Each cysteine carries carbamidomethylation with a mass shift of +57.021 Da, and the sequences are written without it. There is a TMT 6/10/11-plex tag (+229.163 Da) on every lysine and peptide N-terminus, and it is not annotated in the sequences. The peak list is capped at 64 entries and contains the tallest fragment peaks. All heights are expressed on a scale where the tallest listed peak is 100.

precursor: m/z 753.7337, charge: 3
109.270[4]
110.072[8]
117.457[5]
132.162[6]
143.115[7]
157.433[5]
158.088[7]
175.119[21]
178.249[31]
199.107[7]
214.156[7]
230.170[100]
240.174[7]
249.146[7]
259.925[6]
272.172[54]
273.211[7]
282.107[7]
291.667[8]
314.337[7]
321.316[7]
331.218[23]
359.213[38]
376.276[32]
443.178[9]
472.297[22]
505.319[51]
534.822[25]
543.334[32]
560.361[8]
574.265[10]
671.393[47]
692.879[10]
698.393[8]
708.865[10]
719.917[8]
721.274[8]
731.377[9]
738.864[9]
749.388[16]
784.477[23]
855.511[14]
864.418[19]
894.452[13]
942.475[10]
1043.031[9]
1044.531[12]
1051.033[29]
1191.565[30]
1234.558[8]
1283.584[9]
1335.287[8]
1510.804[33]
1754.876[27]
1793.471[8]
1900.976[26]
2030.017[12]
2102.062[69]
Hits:
- ELAQIAGRPTEDEDEK - high
PTMs: only the fixed ones; Mass error: -0.1 ppm; Matched intensity: 58%; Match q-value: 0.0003; Residues whose order the peaks leave open: G7-R8, P9-E11, E13-D14
Matched peaks: 199.11 -> int(PT), 230.17 -> tag ion, 331.22 -> a1+, 359.21 -> b1+, 376.28 -> y1+, 443.18 -> int(PTED), 472.30 -> b2+, 505.32 -> y2+, 534.82 -> b8++, 543.33 -> b3+, 671.39 -> b4+, 698.39 -> b11++, 731.38 -> y4-H2O+, 749.39 -> y4+, 784.48 -> b5+, 855.51 -> b6+, 864.42 -> y5+, 894.45 -> y14++, 1191.57 -> y8+, 1510.80 -> b12+, 1754.88 -> b14+, 1900.98 -> y15+

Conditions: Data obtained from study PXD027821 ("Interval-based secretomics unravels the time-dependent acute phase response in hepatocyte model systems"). The sample is from Homo sapiens. The study measures time-resolved protein secretion of the hepatocyte cell lines HepG2 and HepaRG after acute-phase stimulation with IL1b or IL6, using short serum-free collection windows over several days. It also tests ADAM and matrix metalloprotease inhibitors, such as TAPI-0, for their effect on cell surface shedding. Samples were multiplexed with TMT labels. Sample details: material: secretome (cell culture supernatant). The peptides come from proteins digested with trypsin. Run on Q Exactive.